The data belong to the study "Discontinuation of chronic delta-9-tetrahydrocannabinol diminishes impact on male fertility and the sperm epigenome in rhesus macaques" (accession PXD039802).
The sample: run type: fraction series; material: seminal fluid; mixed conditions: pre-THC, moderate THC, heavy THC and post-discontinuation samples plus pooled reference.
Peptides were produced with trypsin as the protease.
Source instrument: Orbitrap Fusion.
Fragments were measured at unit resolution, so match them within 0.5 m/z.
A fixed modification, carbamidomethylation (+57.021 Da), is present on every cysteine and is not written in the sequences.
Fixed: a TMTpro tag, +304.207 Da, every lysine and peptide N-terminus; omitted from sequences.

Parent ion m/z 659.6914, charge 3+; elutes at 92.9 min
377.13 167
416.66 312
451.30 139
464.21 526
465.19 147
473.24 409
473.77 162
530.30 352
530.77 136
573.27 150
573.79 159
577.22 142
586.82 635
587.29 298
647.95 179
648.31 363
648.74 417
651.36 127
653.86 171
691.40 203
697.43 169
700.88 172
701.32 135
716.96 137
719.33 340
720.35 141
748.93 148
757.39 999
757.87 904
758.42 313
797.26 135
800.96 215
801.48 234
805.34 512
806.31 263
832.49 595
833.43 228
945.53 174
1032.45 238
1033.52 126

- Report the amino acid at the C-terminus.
  The residue is arginine (R).

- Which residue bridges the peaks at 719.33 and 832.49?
  A difference of 113.16 is observed; it matches leucine or isoleucine (L/I), residue mass 113.08.

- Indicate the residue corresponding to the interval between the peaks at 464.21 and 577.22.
  The gap amounts to 113.01; the matching residue is leucine or isoleucine (L/I) at residue mass 113.08.

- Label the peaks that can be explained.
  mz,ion
377.13,y(3)
464.21,y(4)
465.19,y(4) isotope
530.30,b(7)++
573.79,y(10)++
577.22,y(5)
586.82,b(8)++
653.86,prec-H2O+++
691.40,y(6) or a(4)
700.88,b(10)++
719.33,b(4)
720.35,b(4) isotope
757.39,b(11)++
800.96,b(12)++
805.34,y(7)
806.31,y(7) isotope
832.49,b(5)
833.43,b(5) isotope
945.53,b(6)
1032.45,y(9)
1033.52,y(9) isotope

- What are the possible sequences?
    GDELILNLNNISSDR (confidence 0.99)

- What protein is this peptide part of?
  BPI fold-containing family B member 1 (BPIFB1, A0A5F8A3R2), residues 439 to 453 (not unique: other genes encoding it, 1).

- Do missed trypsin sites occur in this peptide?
  The peptide contains none.

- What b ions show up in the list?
  b4, b5, b6, b7, b8, b10, b11 and b12.